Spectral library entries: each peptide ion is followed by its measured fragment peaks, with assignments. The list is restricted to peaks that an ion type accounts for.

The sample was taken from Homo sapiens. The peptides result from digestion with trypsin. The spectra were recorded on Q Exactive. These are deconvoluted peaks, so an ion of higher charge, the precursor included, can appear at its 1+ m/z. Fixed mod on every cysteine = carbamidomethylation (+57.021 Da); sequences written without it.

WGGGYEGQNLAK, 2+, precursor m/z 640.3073
129.102 12.4% y(1)-18
130.086 8.5% y(1)-17
136.075 23.6% imm Y
147.112 13.5% y(1)
159.091 100.0% imm W
218.149 15.3% y(2)
244.108 9.5% b(2)
300.127 8.1% internal-GQN
331.232 5.3% y(3)
445.275 13.4% y(4)
630.354 34.0% y(6)
631.790 5.7% precursor-17(2+)
741.382 7.1% y(7)-18
759.396 23.4% y(7)
922.459 8.7% y(8)
932.346 4.6% b(9)-17
979.481 11.7% y(9)
1036.501 25.7% y(10)
1093.522 51.0% y(11)
Conf.: 99%

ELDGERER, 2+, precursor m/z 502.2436
102.055 4.4% a(1)
112.087 5.0% imm R-17
175.119 13.6% y(1)
215.138 14.7% a(2)
225.123 4.5% b(2)-18
243.133 1.9% b(2)
286.149 2.2% y(2)-18
304.161 1.9% y(2)
315.152 1.1% y(5)-17(2+)
340.149 1.0% b(3)-18
381.179 3.2% y(6)(2+)
443.236 3.6% y(3)-17
460.257 1.1% y(3)
629.300 9.6% y(5)-17
646.325 63.0% y(5)
700.328 2.1% b(6)
744.325 15.1% y(6)-17
761.347 1.7% y(6)
801.372 4.3% a(7)
829.372 2.5% b(7)
874.436 12.4% y(7)
1003.478 100.0% precursor
Conf.: 99%

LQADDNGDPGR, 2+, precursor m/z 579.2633
155.080 2.0% internal-PG
175.118 9.5% y(1)
214.154 1.0% a(2)
225.122 7.5% b(2)-17
242.149 23.3% b(2)
312.165 8.0% y(3)-17
313.185 2.4% b(3)
329.192 100.0% y(3)
501.240 3.6% y(5)
615.283 9.6% y(6)
730.307 8.5% y(7)
845.339 7.3% y(8)
916.373 38.6% y(9)
1026.416 4.5% y(10)-18
1027.410 5.9% y(10)-17
Conf.: 99%